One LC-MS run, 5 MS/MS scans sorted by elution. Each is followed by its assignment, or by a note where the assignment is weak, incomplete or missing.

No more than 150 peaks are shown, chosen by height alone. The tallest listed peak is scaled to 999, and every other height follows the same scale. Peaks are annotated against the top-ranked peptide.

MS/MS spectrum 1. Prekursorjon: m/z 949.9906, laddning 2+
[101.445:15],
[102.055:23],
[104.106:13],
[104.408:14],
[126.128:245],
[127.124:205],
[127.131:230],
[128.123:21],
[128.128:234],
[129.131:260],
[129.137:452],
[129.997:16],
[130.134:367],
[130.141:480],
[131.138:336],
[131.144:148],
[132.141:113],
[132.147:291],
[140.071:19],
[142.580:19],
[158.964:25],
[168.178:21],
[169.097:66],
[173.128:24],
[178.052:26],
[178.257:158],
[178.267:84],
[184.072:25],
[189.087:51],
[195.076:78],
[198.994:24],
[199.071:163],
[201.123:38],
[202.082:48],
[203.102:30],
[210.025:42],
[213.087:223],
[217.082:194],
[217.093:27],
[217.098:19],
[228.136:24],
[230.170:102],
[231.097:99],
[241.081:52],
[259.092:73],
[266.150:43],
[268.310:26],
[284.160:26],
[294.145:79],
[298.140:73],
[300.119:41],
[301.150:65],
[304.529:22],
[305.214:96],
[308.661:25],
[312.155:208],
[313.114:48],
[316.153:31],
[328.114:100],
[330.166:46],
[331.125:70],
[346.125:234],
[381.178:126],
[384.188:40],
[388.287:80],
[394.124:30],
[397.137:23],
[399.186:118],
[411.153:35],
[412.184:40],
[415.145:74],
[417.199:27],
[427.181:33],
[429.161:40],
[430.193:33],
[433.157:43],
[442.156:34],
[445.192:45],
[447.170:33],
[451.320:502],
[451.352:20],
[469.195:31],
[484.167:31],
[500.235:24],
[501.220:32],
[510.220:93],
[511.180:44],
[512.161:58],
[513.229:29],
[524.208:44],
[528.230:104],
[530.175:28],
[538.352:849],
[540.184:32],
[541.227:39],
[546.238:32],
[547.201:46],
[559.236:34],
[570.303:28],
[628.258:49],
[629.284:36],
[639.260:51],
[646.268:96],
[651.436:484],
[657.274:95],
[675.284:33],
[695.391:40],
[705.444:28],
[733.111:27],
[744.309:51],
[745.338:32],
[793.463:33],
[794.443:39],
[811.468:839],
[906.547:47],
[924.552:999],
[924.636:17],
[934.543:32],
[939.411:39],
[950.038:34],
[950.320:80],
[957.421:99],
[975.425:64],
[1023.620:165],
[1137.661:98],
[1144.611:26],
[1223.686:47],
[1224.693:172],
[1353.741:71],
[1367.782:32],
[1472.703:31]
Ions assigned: 451.32 y1, 538.35 y2, 651.44 y3, 811.47 y4, 924.55 y5, 1023.62 y6, 1137.66 y7, 1224.69 y8, 1353.74 y9, 231.10 b2, 330.17 b3, 417.20 b4, 546.24 b5, 675.28 b6, 975.43 b9, 793.46 y4-18, 794.44 y4-17, 906.55 y5-18, 213.09 b2-18, 312.16 b3-18, 399.19 b4-18, 528.23 b5-18, 657.27 b6-18, 744.31 b7-18, 957.42 b9-18, 102.06 a1, 203.10 a2, 173.13 TV-28 internal, 184.07 SN-18 internal, 189.09 SE-28 internal, 199.07 SE-18 internal, 201.12 TV internal, 202.08 SN internal, 217.08 SE internal, 241.08 EE-18 internal, 259.09 EE internal, 298.14 VSE-18 internal, 301.15 SNV internal, 313.11 ESN-18 internal, 316.15 VSE internal, 328.11 SEE-18 internal, 331.13 ESN internal, 346.13 SEE internal, 430.19 ESNV internal, 433.16 SEES internal, 445.19 VSEE internal, 305.21 cleaved tag, 126.13 reporter, 127.12 reporter, 127.13 reporter, 128.12 reporter, 128.13 reporter, 129.13 reporter, 129.14 reporter, 130.13 reporter, 130.14 reporter, 131.14 reporter, 131.14 reporter, 132.14 reporter, 132.15 reporter
Hits: {"ETVSEESNVLC[Carbamidomethyl]LSK[TMTpro]": "99%"}
Mass error: +2.1 ppm

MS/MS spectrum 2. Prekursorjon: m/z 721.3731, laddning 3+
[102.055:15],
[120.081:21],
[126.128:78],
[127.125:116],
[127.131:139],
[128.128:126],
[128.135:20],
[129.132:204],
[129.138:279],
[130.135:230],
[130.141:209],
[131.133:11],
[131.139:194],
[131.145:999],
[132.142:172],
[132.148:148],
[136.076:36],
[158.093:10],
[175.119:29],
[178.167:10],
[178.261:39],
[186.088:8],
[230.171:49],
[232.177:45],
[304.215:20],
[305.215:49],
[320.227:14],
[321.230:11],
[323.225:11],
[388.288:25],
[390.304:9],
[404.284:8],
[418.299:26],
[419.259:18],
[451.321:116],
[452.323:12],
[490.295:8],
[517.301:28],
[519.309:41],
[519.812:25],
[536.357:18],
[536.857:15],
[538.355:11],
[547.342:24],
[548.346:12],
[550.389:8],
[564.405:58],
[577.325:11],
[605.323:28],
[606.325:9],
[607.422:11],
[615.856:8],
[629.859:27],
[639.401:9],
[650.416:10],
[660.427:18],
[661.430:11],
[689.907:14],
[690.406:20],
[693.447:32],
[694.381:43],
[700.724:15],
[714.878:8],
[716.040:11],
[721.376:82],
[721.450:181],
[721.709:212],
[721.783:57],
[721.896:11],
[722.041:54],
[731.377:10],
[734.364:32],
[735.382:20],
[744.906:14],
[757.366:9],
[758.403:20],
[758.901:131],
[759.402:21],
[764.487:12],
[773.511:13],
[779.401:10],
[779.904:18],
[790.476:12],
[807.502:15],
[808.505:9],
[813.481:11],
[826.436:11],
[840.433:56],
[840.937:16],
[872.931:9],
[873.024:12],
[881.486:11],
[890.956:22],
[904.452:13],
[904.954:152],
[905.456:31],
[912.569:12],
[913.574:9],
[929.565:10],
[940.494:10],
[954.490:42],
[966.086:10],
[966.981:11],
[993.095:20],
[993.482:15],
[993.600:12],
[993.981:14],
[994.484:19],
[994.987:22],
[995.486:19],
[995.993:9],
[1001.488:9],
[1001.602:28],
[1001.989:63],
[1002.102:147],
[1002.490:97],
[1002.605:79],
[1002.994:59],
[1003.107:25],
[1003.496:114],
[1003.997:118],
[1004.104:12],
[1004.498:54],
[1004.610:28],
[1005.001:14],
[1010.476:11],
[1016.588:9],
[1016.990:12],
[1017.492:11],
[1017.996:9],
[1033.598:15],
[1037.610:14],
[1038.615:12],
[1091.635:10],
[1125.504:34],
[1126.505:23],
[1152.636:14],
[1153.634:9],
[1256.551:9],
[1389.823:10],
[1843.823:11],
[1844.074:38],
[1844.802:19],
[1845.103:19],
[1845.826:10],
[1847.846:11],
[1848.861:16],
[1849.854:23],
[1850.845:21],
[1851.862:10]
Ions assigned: 175.12 y1, 607.42 y2, 304.22 y2(2+), 807.50 y4, 1037.61 y6, 519.31 y6(2+), 1152.64 y7, 714.88 y9(2+), 779.40 y10(2+), 419.26 b1, 490.30 b2, 605.32 b3, 734.36 b4, 1010.48 b6, 1125.50 b7, 1256.55 b8, 158.09 y1-17, 790.48 y4-17, 577.33 a3, 721.38 precursor(3+), 102.06 immonium E, 120.08 immonium F, 305.22 cleaved tag, 126.13 reporter, 127.13 reporter, 127.13 reporter, 128.13 reporter, 128.14 reporter, 129.13 reporter, 129.14 reporter, 130.14 reporter, 130.14 reporter, 131.13 reporter, 131.14 reporter, 131.15 reporter, 132.14 reporter, 132.15 reporter, 519.81 y6(2+)+i, 606.33 b3+i, 779.90 y10(2+)+i, 808.51 y4+i, 1038.62 y6+i, 1126.51 b7+i, 1153.63 y7+i
Hits: {"[TMTpro]-NADEFEDMVAEK[TMTpro]R": "90%"}
Mass error: +0.2 ppm

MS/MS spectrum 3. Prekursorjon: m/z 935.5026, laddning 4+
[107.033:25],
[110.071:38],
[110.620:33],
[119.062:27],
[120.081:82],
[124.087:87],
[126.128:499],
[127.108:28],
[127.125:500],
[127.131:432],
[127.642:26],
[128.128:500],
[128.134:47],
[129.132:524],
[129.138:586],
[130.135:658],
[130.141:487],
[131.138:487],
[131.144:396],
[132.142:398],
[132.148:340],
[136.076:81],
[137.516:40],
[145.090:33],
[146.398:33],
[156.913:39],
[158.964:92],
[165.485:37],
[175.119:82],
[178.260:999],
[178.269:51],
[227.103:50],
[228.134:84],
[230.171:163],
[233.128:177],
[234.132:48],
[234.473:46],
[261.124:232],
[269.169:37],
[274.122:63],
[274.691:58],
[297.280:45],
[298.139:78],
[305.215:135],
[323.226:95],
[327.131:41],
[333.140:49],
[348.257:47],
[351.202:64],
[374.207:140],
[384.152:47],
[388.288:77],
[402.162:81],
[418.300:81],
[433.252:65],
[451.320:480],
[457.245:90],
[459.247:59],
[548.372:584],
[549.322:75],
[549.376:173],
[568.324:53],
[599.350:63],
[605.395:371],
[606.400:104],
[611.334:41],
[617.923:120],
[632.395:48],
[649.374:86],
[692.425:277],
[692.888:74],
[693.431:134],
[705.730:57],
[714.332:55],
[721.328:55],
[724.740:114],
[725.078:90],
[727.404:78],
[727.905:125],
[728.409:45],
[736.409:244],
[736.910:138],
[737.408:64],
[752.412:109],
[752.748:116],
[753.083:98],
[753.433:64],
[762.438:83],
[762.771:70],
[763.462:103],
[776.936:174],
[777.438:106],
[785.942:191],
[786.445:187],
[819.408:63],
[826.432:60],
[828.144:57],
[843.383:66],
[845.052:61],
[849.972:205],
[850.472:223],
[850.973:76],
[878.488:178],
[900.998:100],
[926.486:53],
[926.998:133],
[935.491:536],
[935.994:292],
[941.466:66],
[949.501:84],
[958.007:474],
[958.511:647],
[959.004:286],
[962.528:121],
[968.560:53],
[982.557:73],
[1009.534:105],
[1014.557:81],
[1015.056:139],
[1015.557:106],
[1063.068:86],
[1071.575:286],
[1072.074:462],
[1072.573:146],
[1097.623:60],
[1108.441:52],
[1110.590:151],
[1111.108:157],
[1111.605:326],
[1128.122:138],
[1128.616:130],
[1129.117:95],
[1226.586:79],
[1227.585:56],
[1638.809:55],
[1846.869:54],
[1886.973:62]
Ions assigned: 451.32 y1, 548.37 y2, 274.69 y2(2+), 605.40 y3, 692.43 y4, 763.46 y5, 878.49 y6, 1009.53 y7, 1110.59 y8, 1097.62 b4, 549.32 b4(2+), 649.37 b6(2+), 692.89 b7(2+), 736.41 b8(2+), 785.94 b9(2+), 849.97 b10(2+), 958.01 b12(2+), 1014.56 b13(2+), 1071.58 b14(2+), 1128.12 b15(2+), 727.40 b8-18(2+), 727.91 b8-17(2+), 776.94 b9-18(2+), 949.50 b12-17(2+), 1063.07 b14-17(2+), 348.26 a1, 374.21 LPY internal, 721.33 PYLTMD internal, 136.08 immonium Y, 305.22 cleaved tag, 126.13 reporter, 127.13 reporter, 127.13 reporter, 128.13 reporter, 128.13 reporter, 129.13 reporter, 129.14 reporter, 130.14 reporter, 130.14 reporter, 131.14 reporter, 131.14 reporter, 132.14 reporter, 132.15 reporter, 549.38 y2+i, 606.40 y3+i, 693.43 y4+i, 728.41 b8-17(2+)+i, 736.91 b8(2+)+i, 737.41 b8(2+)+2i, 777.44 b9-18(2+)+i, 786.45 b9(2+)+i, 850.47 b10(2+)+i, 850.97 b10(2+)+2i, 958.51 b12(2+)+i, 1015.06 b13(2+)+i, 1015.56 b13(2+)+2i, 1072.07 b14(2+)+i, 1072.57 b14(2+)+2i, 1128.62 b15(2+)+i, 1129.12 b15(2+)+2i
Hits: {"[TMTpro]-AK[TMTpro]C[Carbamidomethyl]ELSSSVQTDINLPYLTMDASGPK[TMTpro] via the M+1 peak": "75%", "[TMTpro]-AK[TMTpro]C[Carbamidomethyl]ELSSSVQTDIN[Deamidated]LPYLTMDASGPK[TMTpro]": "10%"}

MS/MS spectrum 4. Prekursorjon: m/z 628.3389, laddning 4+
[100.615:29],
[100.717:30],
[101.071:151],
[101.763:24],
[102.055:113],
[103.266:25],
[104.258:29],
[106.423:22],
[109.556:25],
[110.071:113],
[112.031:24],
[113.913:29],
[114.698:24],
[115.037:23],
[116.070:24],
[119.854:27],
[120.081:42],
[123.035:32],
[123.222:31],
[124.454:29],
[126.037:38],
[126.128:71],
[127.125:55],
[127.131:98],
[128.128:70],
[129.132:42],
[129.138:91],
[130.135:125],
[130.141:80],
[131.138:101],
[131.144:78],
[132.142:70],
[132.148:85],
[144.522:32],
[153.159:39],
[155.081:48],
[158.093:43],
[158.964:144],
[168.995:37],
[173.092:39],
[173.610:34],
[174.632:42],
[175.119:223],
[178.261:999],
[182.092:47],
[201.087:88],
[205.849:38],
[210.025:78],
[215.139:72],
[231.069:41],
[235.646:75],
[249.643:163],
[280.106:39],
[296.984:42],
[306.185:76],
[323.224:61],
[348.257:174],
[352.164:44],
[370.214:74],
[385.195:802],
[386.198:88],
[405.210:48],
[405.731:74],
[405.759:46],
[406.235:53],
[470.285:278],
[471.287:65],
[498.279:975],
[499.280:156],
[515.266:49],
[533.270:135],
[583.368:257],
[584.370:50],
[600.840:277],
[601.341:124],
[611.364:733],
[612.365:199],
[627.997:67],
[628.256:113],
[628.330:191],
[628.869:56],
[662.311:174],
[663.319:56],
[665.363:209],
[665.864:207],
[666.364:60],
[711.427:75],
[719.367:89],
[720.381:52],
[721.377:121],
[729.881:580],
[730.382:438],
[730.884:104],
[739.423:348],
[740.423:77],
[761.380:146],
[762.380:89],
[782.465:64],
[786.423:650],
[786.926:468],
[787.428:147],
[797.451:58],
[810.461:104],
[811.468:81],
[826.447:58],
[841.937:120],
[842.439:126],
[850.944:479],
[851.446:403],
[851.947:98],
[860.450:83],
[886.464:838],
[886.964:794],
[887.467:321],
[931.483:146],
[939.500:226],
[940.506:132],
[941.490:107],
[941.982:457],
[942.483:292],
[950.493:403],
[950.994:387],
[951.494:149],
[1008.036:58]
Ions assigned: 175.12 y1, 405.21 y3, 533.27 y4, 662.31 y5, 761.38 y6, 860.45 y7, 931.48 y8, 600.84 y10(2+), 665.36 y11(2+), 729.88 y12(2+), 786.42 y13(2+), 850.94 y14(2+), 886.46 y15(2+), 950.49 y16(2+), 385.20 b3, 498.28 b4, 249.64 b4(2+), 611.36 b5, 306.19 b5(2+), 739.42 b6, 370.21 b6(2+), 810.46 b7, 405.73 b7(2+), 939.50 b8, 158.09 y1-17, 841.94 y14-18(2+), 941.49 y16-18(2+), 941.98 y16-17(2+), 470.29 a4, 583.37 a5, 711.43 a6, 782.47 a7, 173.09 AE-28 internal, 201.09 AE internal, 101.07 immonium Q, 102.06 immonium E, 126.13 reporter, 127.13 reporter, 127.13 reporter, 128.13 reporter, 129.13 reporter, 129.14 reporter, 130.14 reporter, 130.14 reporter, 131.14 reporter, 131.14 reporter, 132.14 reporter, 132.15 reporter, 386.20 b3+i, 406.24 b7(2+)+i, 471.29 a4+i, 499.28 b4+i, 584.37 a5+i, 601.34 y10(2+)+i, 612.37 b5+i, 663.32 y5+i, 665.86 y11(2+)+i, 666.36 y11(2+)+2i, 730.38 y12(2+)+i, 730.88 y12(2+)+2i, 740.42 b6+i, 762.38 y6+i, 786.93 y13(2+)+i, 787.43 y13(2+)+2i, 811.47 b7+i, 842.44 y14-18(2+)+i, 851.45 y14(2+)+i, 851.95 y14(2+)+2i, 886.96 y15(2+)+i, 887.47 y15(2+)+2i, 940.51 b8+i, 942.48 y16-17(2+)+i, 950.99 y16(2+)+i, 951.49 y16(2+)+2i
Hits: {"RNNLLQAELEELRAVVEQTER": "99%"}
Mass error: +0.6 ppm

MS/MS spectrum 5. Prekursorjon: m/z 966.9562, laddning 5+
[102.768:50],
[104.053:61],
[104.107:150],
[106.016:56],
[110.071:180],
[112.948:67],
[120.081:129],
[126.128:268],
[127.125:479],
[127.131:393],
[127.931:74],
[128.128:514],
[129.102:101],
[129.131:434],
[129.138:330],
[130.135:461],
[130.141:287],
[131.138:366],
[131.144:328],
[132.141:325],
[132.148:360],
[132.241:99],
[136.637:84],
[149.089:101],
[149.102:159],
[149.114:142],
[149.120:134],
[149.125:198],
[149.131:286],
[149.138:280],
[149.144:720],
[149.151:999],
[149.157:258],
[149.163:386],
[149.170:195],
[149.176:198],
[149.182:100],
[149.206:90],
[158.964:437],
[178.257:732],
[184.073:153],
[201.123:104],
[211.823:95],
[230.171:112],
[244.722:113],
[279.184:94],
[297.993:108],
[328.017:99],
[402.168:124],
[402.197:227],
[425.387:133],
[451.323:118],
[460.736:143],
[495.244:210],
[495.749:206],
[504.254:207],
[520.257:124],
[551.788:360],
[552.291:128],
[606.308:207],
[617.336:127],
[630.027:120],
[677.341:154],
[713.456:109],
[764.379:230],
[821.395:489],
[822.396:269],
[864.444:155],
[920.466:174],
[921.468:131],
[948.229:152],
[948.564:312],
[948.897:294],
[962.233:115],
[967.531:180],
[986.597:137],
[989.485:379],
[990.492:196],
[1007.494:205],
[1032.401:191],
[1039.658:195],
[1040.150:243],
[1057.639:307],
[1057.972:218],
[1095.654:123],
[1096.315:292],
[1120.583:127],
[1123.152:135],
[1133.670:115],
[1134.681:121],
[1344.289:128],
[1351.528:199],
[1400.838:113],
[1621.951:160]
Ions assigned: 451.32 y1, 713.46 y3, 1039.66 y12(2+), 948.23 y19(3+), 1095.65 y23(3+), 606.31 b3, 677.34 b4, 764.38 b5, 821.40 b6, 920.47 b7, 1007.49 b8, 1120.58 b9, 989.49 b8-18, 126.13 reporter, 127.13 reporter, 127.13 reporter, 128.13 reporter, 129.13 reporter, 129.14 reporter, 130.14 reporter, 130.14 reporter, 131.14 reporter, 131.14 reporter, 132.14 reporter, 132.15 reporter, 822.40 b6+i, 921.47 b7+i, 948.56 y19(3+)+i, 948.90 y19(3+)+2i, 990.49 b8-18+i
Hits: {"[TMTpro]-EGN[Deamidated]ASGVSLLEALDTILPPTRPTDK[TMTpro]PLRLPLQDVYK[TMTpro]": "85%"}
Mass error: +1.7 ppm

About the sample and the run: The sample derives from Mus musculus. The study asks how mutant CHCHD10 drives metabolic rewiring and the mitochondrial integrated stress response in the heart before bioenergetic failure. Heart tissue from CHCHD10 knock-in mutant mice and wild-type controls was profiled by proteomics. enzyme=trypsin. The mass spectrometer used was Orbitrap Fusion Lumos, with HCD as the fragmentation method.